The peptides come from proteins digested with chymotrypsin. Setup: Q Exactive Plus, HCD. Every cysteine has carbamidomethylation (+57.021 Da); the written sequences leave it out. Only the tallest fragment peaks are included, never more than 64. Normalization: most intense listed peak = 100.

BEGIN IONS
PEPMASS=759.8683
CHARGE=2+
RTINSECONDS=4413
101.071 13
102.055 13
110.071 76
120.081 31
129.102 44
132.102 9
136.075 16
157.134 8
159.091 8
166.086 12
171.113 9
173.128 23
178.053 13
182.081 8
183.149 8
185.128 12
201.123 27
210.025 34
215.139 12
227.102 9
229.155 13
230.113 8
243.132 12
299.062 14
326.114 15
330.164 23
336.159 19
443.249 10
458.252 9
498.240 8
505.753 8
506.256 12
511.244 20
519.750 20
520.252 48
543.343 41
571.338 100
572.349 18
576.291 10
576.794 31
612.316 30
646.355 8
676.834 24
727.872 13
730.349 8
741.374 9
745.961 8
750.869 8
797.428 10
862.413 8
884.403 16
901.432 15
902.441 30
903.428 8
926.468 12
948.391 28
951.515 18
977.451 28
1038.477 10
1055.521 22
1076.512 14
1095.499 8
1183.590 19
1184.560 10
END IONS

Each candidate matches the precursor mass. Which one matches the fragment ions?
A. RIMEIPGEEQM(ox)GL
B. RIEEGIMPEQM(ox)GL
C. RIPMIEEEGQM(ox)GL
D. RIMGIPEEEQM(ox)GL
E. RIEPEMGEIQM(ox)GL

Answer: D

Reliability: 99%
Peak assignments:
Q immonium	101.07
E immonium	102.06
y1	132.10
y2-H2O	171.11
y3	336.16
b4	458.25
b9-NH3 2+	519.75
a5	543.34
b5	571.34
precursor-CH4SO 2+	727.87
precursor-H2O 2+	750.87
b7	797.43
y8-CH4SO	884.40
b8	926.47
y8	948.39
b9-NH3	1038.48
b9	1055.52
b10	1183.59